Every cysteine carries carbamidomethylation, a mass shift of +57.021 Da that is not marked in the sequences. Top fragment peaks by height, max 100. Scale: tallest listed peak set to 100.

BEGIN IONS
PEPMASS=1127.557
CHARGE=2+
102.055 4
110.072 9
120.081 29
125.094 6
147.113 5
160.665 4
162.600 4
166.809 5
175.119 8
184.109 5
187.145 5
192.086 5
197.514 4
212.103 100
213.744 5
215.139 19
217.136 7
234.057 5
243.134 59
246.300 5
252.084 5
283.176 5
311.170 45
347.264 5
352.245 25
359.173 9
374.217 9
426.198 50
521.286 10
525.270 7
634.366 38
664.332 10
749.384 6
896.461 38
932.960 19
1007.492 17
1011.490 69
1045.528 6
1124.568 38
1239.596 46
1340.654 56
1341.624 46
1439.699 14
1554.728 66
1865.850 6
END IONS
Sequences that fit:
1) IEFPNVDVTDIDFDLFQAR | 99%
PTMs: none; Molecular formula: C103H152N24O33; Theoretical neutral mass: 2253.0954 Da; Matched intensity: 84%; Cleavages seen: 14 of 18; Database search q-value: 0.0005; Protein match: Phosphodiesterase (Tb09.160.3630, Q38F42); Organism: Trypanosoma brucei
Peak identities: 102.055 = imm(E); 120.081 = imm(F); 175.119 = y_1+; 184.109 = int. PN-CO; 212.103 = int. PN; 215.139 = a_2+; 243.134 = b_2+; 311.170 = int. PNV; 359.173 = int. FPN; 374.217 = y_3+; 426.198 = int. PNVD; 521.286 = y_4+; 525.270 = int. PNVDV; 634.366 = y_5+; 749.384 = y_6+; 896.461 = y_7+; 932.960 = y_16++; 1011.490 = y_8+; 1124.568 = y_9+; 1239.596 = y_10+; 1340.654 = y_11+; 1341.624 = b_12-NH3+; 1439.699 = y_12+; 1554.728 = y_13+

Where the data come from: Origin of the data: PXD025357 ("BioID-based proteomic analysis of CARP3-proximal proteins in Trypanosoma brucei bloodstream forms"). The sample comes from Trypanosoma brucei. Sample conditions: material: cells; time: bloodstream form. Digestion protease: trypsin. Tandem mass spectra were obtained on Q Exactive. Fragment peaks have been charge-reduced to 1+ wherever their charge could be determined.